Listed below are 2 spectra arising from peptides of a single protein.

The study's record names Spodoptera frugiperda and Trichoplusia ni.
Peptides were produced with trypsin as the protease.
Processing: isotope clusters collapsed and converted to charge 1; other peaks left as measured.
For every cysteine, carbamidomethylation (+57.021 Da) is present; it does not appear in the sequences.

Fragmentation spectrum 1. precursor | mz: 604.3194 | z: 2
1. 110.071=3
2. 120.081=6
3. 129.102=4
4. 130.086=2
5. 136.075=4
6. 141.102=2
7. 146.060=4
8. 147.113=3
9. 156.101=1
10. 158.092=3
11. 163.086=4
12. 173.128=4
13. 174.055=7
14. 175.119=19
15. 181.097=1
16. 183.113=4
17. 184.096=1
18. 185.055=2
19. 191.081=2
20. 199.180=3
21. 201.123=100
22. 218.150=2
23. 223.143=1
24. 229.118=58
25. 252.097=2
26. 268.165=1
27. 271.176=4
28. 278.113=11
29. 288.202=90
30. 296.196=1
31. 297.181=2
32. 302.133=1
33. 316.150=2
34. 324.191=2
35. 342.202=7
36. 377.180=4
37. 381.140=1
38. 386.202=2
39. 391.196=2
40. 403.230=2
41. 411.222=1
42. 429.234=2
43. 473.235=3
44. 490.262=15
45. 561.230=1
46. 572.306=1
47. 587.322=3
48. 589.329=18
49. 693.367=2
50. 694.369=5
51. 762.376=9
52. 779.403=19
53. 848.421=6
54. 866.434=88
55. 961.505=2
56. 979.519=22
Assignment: DLISW[+3.9949]VSDIR, good, 90%
Peak identities: 158.09 y1-NH3+ | 175.12 y1+ | 201.12 a2+ | 229.12 b2+ | 271.18 y2-NH3+ | 278.11 int SW[+3.9949] | 288.20 y2+ | 302.13 int VSD | 316.15 int SDI | 324.19 b3-H2O+ | 342.20 b3+ | 377.18 int SW[+3.9949]V | 386.20 y3-NH3+ | 391.20 int ISW[+3.9949] | 403.23 y3+ | 411.22 b4-H2O+ | 429.23 b4+ | 473.24 y4-NH3+ | 490.26 y4+ | 572.31 y5-NH3+ | 589.33 y5+ | 762.38 y6-NH3+ | 779.40 y6+ | 848.42 y7-H2O+ | 866.43 y7+ | 961.51 y8-H2O+ | 979.52 y8+

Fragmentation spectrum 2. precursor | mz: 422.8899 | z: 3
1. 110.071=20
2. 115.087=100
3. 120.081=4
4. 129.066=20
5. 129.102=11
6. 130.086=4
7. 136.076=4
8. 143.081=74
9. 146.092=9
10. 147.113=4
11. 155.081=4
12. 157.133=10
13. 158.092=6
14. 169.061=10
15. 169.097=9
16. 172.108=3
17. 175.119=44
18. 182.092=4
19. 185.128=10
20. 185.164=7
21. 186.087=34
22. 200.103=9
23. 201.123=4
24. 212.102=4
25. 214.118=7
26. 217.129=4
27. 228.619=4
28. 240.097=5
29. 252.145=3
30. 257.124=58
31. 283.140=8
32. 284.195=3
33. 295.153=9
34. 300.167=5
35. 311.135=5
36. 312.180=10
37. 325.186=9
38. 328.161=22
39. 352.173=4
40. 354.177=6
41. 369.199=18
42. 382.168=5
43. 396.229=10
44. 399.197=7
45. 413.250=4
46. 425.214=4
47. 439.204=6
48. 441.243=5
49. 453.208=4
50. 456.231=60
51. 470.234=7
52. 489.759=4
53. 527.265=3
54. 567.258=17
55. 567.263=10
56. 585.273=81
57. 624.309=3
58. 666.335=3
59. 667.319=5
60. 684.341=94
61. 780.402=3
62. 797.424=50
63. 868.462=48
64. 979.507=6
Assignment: AAAGQALVESGHR, firm, 99%
Peak identities: 110.07 H immonium | 115.09 a2+ | 129.07 int AG | 143.08 b2+ | 157.13 int AL-CO | 158.09 y1-NH3+ | 172.11 int QA-CO | 175.12 y1+ | 185.13 int AL | 186.09 int GQ | 200.10 int QA | 214.12 b3+ | 228.62 y4++ | 257.12 int AGQ | 284.20 int ALV | 295.15 y2-NH3+ | 312.18 y2+ | 328.16 int AAGQ | 352.17 y3-NH3+ | 369.20 y3+ | 382.17 b5-NH3+ | 399.20 b5+ | 439.20 y4-NH3+ | 453.21 b6-NH3+ | 456.23 y4+ | 470.23 b6+ | 489.76 y9-H2O++ | 567.26 y5-H2O+ | 585.27 y5+ | 666.34 y6-H2O+ | 667.32 y6-NH3+ | 684.34 y6+ | 780.40 y7-NH3+ | 797.42 y7+ | 868.46 y8+

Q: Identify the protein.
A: Spectrin alpha chain isoform X1 (LOC118262349, A0A9R0DVP7, Spodoptera frugiperda).